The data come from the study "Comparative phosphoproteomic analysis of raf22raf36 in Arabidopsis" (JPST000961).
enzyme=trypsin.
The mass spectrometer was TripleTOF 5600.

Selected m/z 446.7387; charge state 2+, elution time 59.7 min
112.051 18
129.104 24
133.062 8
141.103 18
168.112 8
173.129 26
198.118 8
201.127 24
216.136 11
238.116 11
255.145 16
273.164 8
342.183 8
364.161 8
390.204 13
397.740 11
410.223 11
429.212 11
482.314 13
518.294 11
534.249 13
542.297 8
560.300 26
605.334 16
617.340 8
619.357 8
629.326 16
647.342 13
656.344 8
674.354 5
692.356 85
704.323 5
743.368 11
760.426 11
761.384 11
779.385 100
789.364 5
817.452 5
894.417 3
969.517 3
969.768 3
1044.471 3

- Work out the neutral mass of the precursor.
  Take the m/z, subtract 1.00728, multiply what remains by 2, and you get 891.463 Da.

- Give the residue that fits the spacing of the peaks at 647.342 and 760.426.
  Difference 113.084, in line with leucine or isoleucine (L/I) (residue mass 113.084).

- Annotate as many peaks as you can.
  133.062 → y2+ +GG
390.204 → y5+ +GSL
518.294 → y6+ +K
605.334 → y7+ +S
692.356 → y8+ +S
779.385 → y9+ +S
201.127 → b2+ +IS
560.300 → b6+
647.342 → b7+ +S
760.426 → b8+ +L
817.452 → b9+ +G
674.354 → y8-H2O+
761.384 → y9-H2O+
542.297 → b6-H2O+
629.326 → b7-H2O+
173.129 → a2+
216.136 → int(SK)

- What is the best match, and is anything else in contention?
  1. ISSSKGSLGG - confident, 99%

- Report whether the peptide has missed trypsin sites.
  The sequence shows 1: after K5.

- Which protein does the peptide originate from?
  Keratin, type I cytoskeletal 10 (KRT10, P13645, Homo sapiens), residues 36 to 45.